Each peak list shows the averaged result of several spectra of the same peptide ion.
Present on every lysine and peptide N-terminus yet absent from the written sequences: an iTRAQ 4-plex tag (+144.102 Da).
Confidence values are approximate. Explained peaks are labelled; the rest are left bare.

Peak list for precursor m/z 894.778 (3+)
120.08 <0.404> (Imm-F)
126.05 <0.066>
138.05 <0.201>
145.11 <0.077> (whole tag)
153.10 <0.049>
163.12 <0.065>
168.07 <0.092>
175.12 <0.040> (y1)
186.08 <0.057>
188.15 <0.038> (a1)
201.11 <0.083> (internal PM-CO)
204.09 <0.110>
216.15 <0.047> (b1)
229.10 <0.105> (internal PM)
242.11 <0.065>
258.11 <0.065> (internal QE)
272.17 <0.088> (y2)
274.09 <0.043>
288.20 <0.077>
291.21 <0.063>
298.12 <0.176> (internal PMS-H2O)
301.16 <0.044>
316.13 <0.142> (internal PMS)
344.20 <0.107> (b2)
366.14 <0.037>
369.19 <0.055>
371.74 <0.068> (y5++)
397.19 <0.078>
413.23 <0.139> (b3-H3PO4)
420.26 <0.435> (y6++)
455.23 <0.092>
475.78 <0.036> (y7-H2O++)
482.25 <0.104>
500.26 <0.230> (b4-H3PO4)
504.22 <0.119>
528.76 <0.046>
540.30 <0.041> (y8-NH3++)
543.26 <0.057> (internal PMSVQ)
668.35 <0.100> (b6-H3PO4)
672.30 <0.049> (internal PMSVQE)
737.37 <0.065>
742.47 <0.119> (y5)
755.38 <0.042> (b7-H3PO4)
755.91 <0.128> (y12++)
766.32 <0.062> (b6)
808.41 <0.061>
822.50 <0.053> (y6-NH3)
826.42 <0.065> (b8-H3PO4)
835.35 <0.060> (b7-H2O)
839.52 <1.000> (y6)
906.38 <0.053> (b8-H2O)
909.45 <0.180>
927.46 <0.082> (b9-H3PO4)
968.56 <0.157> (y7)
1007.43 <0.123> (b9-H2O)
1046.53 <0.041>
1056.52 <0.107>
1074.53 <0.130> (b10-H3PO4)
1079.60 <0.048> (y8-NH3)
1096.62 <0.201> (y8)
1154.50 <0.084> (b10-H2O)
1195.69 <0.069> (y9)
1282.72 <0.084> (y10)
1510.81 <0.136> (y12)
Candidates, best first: {"AQS(ph)SPASATFPMSVQEPPTKPR": 0.55, "AQSS(ph)PASATFPMSVQEPPTKPR": 0.40}
These differ only in where the modification sits.
Protein's organism: Mus musculus

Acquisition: The sample was sourced from Mus musculus. The peptide ions were fragmented by HCD.